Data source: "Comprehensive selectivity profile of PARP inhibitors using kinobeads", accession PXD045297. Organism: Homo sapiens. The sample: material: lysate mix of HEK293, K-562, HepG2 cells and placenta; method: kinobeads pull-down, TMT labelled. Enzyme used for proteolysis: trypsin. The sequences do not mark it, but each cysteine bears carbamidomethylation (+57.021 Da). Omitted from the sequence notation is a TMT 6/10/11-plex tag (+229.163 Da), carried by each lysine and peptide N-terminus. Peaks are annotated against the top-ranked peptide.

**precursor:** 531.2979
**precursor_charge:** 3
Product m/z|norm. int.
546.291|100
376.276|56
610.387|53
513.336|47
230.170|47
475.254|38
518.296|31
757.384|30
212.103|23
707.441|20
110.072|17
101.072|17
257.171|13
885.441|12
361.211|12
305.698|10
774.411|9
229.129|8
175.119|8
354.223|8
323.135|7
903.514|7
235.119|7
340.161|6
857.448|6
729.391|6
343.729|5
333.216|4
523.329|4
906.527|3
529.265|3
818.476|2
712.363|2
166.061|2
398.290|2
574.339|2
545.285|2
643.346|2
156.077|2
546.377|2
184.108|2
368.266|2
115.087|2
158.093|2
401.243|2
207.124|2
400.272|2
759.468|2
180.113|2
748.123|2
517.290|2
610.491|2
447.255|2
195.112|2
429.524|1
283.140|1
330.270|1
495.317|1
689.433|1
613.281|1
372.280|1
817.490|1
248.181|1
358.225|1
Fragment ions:
376.276,y1 +K
513.336,y2 +H
257.171,y2++
610.387,y3 +P
305.698,y3++
707.441,y4 +P
354.223,y4++
361.211,b1 +M
475.254,b2 +N
546.291,b3 +A
643.346,b4 +P
757.384,b5 +N
885.441,b6 +Q
689.433,y4-H2O
818.476,y5-NH3
529.265,b3-NH3
333.216,a1
447.255,a2
518.296,a3
729.391,a5
857.448,a6
184.108,internal PN-CO
195.112,internal PP
207.124,internal PH-CO
212.103,internal PN
235.119,internal PH
283.140,internal NAP
340.161,internal PNQ
101.072,Imm-Q
110.072,Imm-H
230.170,tag ion
Possible identities:
- MNAPNQPPHK 99%
Molecular formula: C64[13C]8H116N18[15N]2O18S; Share of listed intensity explained: 86%; Bonds covered: 9 of 9; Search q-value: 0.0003; From protein: Mitogen-activated protein kinase kinase kinase 4 (MAP3K4, Q9Y6R4); Position in protein: 117-126; Organism: Homo sapiens; Measured neutral mass: 1590.872 Da; Order taken from the database: none